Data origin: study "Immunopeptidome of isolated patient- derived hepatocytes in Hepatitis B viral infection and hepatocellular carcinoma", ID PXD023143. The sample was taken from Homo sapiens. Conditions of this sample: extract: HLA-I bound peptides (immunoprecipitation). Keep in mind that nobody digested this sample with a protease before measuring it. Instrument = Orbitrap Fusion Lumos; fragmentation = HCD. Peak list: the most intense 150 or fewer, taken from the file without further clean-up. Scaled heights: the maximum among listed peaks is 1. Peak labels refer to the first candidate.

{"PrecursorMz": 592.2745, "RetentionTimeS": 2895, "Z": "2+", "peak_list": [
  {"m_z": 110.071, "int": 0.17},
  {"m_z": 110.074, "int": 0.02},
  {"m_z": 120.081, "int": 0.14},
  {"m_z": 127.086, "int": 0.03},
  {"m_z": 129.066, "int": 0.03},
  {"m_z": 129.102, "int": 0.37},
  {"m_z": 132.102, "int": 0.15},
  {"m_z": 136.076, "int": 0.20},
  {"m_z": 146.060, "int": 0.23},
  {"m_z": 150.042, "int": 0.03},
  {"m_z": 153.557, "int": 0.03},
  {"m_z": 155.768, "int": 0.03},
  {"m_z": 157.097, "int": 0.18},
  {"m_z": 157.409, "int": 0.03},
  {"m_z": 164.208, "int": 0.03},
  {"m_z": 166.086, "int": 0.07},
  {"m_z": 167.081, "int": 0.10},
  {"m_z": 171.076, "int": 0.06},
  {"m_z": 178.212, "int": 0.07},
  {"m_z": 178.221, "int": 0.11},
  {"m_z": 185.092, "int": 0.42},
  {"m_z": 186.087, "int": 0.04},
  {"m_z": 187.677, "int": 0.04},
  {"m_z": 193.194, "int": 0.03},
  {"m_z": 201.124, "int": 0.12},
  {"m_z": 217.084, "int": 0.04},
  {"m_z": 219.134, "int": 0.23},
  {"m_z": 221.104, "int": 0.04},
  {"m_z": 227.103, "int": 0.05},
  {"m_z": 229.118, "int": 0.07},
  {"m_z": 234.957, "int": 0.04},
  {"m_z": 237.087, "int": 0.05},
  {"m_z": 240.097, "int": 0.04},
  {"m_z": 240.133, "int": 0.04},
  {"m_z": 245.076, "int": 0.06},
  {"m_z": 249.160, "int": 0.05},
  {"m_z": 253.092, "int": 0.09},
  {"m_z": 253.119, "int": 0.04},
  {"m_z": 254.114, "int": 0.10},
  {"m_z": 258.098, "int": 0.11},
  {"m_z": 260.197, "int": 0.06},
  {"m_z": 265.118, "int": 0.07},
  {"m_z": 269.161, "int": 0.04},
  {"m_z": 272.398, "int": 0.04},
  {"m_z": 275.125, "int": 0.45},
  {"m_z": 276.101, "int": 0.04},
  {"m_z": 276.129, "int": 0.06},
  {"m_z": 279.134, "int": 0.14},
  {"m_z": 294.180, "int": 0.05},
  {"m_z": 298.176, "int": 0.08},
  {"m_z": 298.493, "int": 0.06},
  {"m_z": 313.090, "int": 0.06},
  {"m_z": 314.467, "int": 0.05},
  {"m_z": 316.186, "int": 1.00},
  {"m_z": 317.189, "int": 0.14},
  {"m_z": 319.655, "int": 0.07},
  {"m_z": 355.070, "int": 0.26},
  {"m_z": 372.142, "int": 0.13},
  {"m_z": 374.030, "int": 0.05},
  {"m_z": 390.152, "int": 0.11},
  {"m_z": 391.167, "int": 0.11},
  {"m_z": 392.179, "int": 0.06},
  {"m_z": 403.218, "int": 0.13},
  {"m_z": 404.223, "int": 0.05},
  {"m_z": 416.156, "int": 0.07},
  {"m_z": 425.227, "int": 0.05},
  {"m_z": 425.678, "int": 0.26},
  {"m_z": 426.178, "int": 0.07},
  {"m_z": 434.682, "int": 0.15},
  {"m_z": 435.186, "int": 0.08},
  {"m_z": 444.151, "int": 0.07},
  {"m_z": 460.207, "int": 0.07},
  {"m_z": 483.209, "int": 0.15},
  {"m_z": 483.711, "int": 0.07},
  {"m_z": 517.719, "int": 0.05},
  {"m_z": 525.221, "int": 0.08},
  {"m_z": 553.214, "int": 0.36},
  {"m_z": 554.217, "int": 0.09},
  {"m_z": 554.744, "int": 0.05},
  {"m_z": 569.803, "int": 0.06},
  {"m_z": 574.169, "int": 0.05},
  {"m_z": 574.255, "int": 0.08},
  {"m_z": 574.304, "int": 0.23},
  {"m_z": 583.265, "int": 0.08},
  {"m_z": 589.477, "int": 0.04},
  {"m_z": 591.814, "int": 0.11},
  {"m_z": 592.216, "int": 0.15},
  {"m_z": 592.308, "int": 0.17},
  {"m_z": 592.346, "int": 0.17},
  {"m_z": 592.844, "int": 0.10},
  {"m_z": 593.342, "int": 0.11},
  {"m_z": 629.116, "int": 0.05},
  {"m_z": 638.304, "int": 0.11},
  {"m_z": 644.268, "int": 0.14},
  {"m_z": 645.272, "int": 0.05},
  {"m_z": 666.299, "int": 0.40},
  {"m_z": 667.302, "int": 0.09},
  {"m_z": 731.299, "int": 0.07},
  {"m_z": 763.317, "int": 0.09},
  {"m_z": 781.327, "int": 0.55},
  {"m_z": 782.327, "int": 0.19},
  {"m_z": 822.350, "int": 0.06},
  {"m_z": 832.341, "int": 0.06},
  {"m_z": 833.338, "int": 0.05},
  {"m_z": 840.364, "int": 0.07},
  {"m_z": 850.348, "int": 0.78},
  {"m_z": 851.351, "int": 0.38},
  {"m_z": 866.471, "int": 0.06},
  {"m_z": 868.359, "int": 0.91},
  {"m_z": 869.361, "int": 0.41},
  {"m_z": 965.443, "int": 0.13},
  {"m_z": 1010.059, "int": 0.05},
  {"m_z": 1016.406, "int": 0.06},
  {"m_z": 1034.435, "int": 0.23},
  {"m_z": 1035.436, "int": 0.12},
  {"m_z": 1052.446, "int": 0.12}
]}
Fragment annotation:
ion	m/z
y1+ +L	132.102
y2+ +S	219.134
y3+ +P	316.186
y4+ +S	403.218
b2+ +HH	275.125
b3+ +D	390.152
b4+ +Y	553.214
b5+ +I	666.299
b6+ +D	781.327
b6++	391.167
b7+ +S	868.359
b7++	434.682
b8++ +P	483.209
b9+ +S	1052.446
y2-H2O+	201.124
y3-H2O+	298.176
b3-H2O+	372.142
b6-H2O+	763.317
b7-H2O+	850.348
b7-H2O++	425.678
b9-H2O+	1034.435
b9-H2O++	517.719
a4+	525.221
a5+	638.304
a7+	840.364
p-H2O++	583.265
SP-CO internal	157.097
SP-H2O internal	167.081
SP internal	185.092
ID internal	229.118
HD internal	253.092
DYI internal	392.179
HDY internal	416.156
imm. H	110.071
imm. Y	136.076
b2+ M+1	276.129
y3+ M+1	317.189
y4+ M+1	404.223
b7-H2O++ M+1	426.178
b7++ M+1	435.186
b8++ M+1	483.711
b4+ M+1	554.217
b5+ M+1	667.302
b6+ M+1	782.327
b7-H2O+ M+1	851.351
b7+ M+1	869.361
b9-H2O+ M+1	1035.436
Proposed peptide: HHDYIDSPSL
Probability: 99%
Precursor mass error: +3.3 ppm; Intensity explained: 65%; Taxon: Homo sapiens; Order not fixed by the main ion series: none